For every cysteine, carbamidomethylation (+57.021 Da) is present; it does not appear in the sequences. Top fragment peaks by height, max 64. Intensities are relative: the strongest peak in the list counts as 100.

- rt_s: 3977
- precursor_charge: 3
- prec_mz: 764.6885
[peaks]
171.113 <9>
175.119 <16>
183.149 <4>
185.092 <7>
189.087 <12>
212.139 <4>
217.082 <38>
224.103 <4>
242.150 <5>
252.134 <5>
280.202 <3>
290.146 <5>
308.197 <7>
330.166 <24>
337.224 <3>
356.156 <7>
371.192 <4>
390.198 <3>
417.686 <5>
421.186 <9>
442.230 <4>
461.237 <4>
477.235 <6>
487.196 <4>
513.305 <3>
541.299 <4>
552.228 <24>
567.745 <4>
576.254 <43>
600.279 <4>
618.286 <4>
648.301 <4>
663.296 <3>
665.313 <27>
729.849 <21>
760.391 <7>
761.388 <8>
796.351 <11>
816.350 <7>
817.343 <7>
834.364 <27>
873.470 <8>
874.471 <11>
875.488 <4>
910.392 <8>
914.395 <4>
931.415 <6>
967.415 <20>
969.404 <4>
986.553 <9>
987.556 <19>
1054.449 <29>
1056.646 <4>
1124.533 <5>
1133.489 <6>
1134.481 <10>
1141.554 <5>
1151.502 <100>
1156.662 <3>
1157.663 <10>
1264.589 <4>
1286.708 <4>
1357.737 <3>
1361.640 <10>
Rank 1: SELFGENGPPLPSGNMLMMDR
Certainty: 99%
Modifications: none
Molecular formula: C97H154N26O32S3
Matched intensity: 76%
Backbone bonds with an ion: 17 of 20
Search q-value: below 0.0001
Organism: Photorhabdus laumondii
Assigned peaks: y1 at 175.119, y2 at 290.146, y3 at 421.186, y4 at 552.228, y5 at 665.313, y6 at 796.351, y7 at 910.392, y8 at 967.415, y9 at 1054.449, y10 at 1151.502, y10(2+) at 576.254, y11 at 1264.589, y12 at 1361.640, y13(2+) at 729.849, b2 at 217.082, b3 at 330.166, b4 at 477.235, b6 at 663.296, b8 at 834.364, b9 at 931.415, b11 at 1141.554, y10-18 at 1133.489, y10-17 at 1134.481, y10-17(2+) at 567.745, b8-18 at 816.350, b8-17 at 817.343, b9-17 at 914.395, b11-17 at 1124.533, a2 at 189.087, int. PS at 185.092, int. GPP at 252.134, int. PPL at 308.197, int. PSGN at 356.156, int. PSGNM at 487.196, int. PSGNML at 600.279
Likely also present: VAAEGIILAEVAADGK, charge 2, m/z 763.93; its peaks: b2 at 171.113, b3 at 242.150, b4 at 371.192, y4 at 390.198, y5 at 461.237, b6 at 541.299, y8 at 760.391, y9 at 873.470, y10 at 986.553, y12 at 1156.662

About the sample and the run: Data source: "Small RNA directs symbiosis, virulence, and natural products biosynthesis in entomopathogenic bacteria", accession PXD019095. The analysed material came from Photorhabdus laumondii. enzyme=trypsin. The measurements were made on Q Exactive.